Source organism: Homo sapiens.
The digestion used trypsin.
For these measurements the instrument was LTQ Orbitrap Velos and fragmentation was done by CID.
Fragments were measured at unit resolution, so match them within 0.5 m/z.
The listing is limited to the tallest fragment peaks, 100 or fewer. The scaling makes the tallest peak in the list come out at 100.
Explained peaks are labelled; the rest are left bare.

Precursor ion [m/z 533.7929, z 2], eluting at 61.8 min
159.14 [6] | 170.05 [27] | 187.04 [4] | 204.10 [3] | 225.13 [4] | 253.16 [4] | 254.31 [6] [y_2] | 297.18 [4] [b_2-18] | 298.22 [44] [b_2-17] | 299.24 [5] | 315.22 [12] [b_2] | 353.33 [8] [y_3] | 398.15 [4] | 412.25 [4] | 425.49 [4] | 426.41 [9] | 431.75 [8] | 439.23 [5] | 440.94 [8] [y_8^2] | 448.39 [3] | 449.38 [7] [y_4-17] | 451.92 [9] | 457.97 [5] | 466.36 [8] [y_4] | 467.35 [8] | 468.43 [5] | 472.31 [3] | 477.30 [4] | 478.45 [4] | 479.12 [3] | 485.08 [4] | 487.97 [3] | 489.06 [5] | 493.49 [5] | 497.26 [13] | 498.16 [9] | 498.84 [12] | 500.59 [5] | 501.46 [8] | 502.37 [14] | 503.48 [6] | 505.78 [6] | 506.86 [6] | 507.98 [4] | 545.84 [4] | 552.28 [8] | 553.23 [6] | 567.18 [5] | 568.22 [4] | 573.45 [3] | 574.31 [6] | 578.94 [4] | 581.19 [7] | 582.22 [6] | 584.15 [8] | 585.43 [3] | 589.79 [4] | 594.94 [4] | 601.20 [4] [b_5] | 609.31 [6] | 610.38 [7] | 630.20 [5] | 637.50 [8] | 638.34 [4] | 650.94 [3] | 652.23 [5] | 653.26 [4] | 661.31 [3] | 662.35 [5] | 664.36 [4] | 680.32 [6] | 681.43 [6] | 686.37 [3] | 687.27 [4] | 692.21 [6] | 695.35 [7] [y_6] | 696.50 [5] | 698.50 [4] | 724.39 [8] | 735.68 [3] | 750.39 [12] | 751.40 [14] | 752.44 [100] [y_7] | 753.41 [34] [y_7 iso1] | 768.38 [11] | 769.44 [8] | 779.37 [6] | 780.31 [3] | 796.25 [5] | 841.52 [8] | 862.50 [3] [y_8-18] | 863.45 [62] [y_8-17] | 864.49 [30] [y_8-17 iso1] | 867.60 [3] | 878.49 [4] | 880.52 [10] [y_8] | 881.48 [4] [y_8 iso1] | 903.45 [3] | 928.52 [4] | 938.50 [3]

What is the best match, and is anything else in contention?
WQGNDIVVK[Label:13C(6)15N(2)] - firm